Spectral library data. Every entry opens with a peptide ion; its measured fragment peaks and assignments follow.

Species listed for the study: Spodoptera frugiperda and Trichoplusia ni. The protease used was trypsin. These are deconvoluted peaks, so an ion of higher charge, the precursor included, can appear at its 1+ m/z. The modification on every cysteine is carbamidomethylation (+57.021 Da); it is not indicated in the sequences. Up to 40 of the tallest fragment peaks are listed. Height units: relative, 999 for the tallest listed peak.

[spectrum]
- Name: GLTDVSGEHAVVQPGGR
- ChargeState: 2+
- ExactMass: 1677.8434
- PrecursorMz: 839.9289
m/z | RA | assignment
--- | --- | ---
110.072 | 118 | H immonium
143.118 | 310 | a(2)
171.113 | 335 | b(2)
175.119 | 151 | y(1)
209.104 | 59 | int(HA)
217.082 | 115 | int(TD)
254.150 | 57 | b(3)-H2O
272.161 | 96 | b(3)
289.161 | 61 | y(3)
369.182 | 275 | 
373.172 | 61 | int(VSGE)
386.215 | 829 | y(4)
387.180 | 173 | 
458.262 | 77 | 
482.195 | 66 | 
496.263 | 58 | 
497.249 | 116 | y(5)-NH3
514.274 | 296 | y(5)
581.268 | 97 | 
613.342 | 417 | y(6)
680.336 | 72 | 
712.410 | 409 | y(7)
783.447 | 564 | y(8)
808.396 | 54 | 
868.413 | 62 | a(9)
896.410 | 161 | b(9)
920.506 | 711 | y(9)
939.451 | 58 | a(10)
967.448 | 195 | b(10)
1049.545 | 124 | y(10)
1066.516 | 167 | b(11)
1106.570 | 452 | y(11)
1165.585 | 102 | b(12)
1175.588 | 109 | y(12)-H2O
1193.602 | 999 | y(12)
1292.668 | 243 | y(13)
1293.654 | 140 | b(13)
1407.695 | 193 | y(14)
1508.743 | 188 | y(15)
1660.843 | 52 | 
Posterior probability: 99%

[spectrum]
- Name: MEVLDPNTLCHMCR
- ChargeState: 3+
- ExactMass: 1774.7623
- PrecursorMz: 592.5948
m/z | RA | assignment
--- | --- | ---
110.072 | 514 | H immonium
120.081 | 591 | 
129.102 | 505 | 
130.087 | 219 | 
136.076 | 974 | 
147.113 | 570 | 
159.076 | 134 | 
159.113 | 183 | 
166.062 | 132 | 
175.119 | 389 | y(1)
183.113 | 131 | 
185.165 | 195 | 
187.072 | 160 | 
188.074 | 328 | 
201.124 | 247 | 
212.103 | 216 | 
215.139 | 138 | 
228.134 | 129 | 
229.118 | 139 | 
233.096 | 545 | a(2)
235.071 | 189 | 
249.160 | 306 | 
260.197 | 597 | 
261.090 | 770 | b(2)
276.167 | 134 | 
313.151 | 136 | int(PNT)
334.141 | 446 | 
334.176 | 822 | 
419.267 | 194 | 
603.249 | 199 | y(4)
605.325 | 127 | 
763.278 | 418 | y(5)
817.405 | 264 | 
859.432 | 123 | 
876.359 | 187 | y(6)
887.473 | 155 | 
977.410 | 274 | y(7)
1091.457 | 226 | y(8)
1171.489 | 275 | y(9)-NH3
1188.506 | 999 | y(9)
Posterior probability: 99%

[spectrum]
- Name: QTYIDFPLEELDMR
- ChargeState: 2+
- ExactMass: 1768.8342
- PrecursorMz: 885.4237
m/z | RA | assignment
--- | --- | ---
120.081 | 155 | F immonium
129.103 | 55 | 
136.076 | 645 | Y immonium
140.071 | 108 | 
175.119 | 235 | y(1)
183.149 | 69 | 
184.108 | 113 | 
185.092 | 152 | 
194.092 | 89 | 
195.077 | 53 | 
202.119 | 99 | a(2)
212.103 | 310 | b(2)-H2O
213.087 | 103 | b(2)-NH3
229.118 | 54 | int(ID)
230.114 | 266 | b(2)
249.160 | 113 | 
306.159 | 963 | y(2)
330.143 | 61 | 
357.155 | 100 | 
358.137 | 98 | 
375.166 | 228 | b(3)-H2O
392.181 | 122 | int(YID)
393.178 | 163 | b(3)
461.240 | 136 | 
469.232 | 53 | int(PLEE)
489.236 | 98 | b(4)-NH3
534.271 | 72 | y(4)
603.277 | 140 | b(5)-H2O
604.267 | 67 | b(5)-NH3
663.315 | 127 | y(5)
697.340 | 64 | int(PLEELD)
792.356 | 84 | y(6)
905.443 | 77 | y(7)
1002.492 | 999 | y(8)
1149.561 | 524 | y(9)
1151.556 | 53 | 
1163.589 | 60 | 
1264.587 | 500 | y(10)
1377.670 | 238 | y(11)
1540.736 | 186 | y(12)
Posterior probability: 99%

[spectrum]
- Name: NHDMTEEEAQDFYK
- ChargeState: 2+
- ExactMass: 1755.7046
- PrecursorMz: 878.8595
m/z | RA | assignment
--- | --- | ---
110.072 | 280 | H immonium
120.081 | 269 | F immonium
129.102 | 214 | y(1)-H2O
130.086 | 169 | y(1)-NH3
136.076 | 282 | Y immonium
147.113 | 286 | y(1)
179.093 | 60 | 
200.103 | 56 | int(AQ)
207.088 | 96 | 
224.114 | 133 | a(2)
235.083 | 698 | b(2)-NH3
244.093 | 87 | int(QD)
252.109 | 999 | b(2)
253.093 | 119 | int(HD)
283.144 | 57 | 
310.176 | 334 | y(2)
315.129 | 91 | int(AQD)
332.098 | 70 | 
333.081 | 72 | 
349.125 | 106 | b(3)-H2O
350.109 | 305 | b(3)-NH3
367.136 | 470 | b(3)
457.244 | 241 | y(3)
481.148 | 58 | b(4)-NH3
498.175 | 102 | b(4)
564.184 | 62 | 
572.271 | 172 | y(4)
700.333 | 79 | y(5)
728.263 | 68 | b(6)
771.368 | 144 | y(6)
857.306 | 91 | b(7)
900.411 | 85 | y(7)
986.349 | 140 | b(8)
1029.448 | 95 | y(8)
1057.388 | 78 | b(9)
1158.494 | 91 | y(9)
1259.543 | 150 | y(10)
1300.472 | 78 | b(11)
1390.581 | 146 | y(11)
1505.609 | 194 | y(12)
Posterior probability: 99%

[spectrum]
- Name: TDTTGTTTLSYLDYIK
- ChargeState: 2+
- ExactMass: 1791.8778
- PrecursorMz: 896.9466
m/z | RA | assignment
--- | --- | ---
129.102 | 138 | y(1)-H2O
130.086 | 278 | y(1)-NH3
136.076 | 300 | Y immonium
147.113 | 359 | y(1)
157.097 | 107 | 
159.076 | 147 | int(TG)
171.076 | 214 | 
175.107 | 171 | int(TT-CO)
185.092 | 485 | int(TT-H2O)
189.087 | 281 | a(2)
203.103 | 211 | int(TT)
217.082 | 999 | b(2)
242.113 | 236 | 
251.102 | 150 | int(SY)
260.197 | 238 | y(2)
282.108 | 103 | 
300.119 | 440 | b(3)-H2O
318.129 | 261 | b(3)
325.150 | 135 | 
343.161 | 170 | 
357.140 | 127 | 
383.155 | 146 | 
392.181 | 242 | int(YLD)
401.166 | 232 | b(4)-H2O
423.260 | 347 | y(3)
440.177 | 125 | 
458.188 | 136 | b(5)-H2O
479.214 | 158 | int(SYLD)
538.287 | 380 | y(4)
541.224 | 112 | 
624.263 | 129 | 
642.269 | 143 | 
651.371 | 247 | y(5)
814.434 | 225 | y(6)
901.465 | 506 | y(7)
1014.550 | 282 | y(8)
1115.598 | 303 | y(9)
1216.645 | 297 | y(10)
1317.693 | 141 | y(11)
1374.714 | 268 | y(12)
Posterior probability: 99%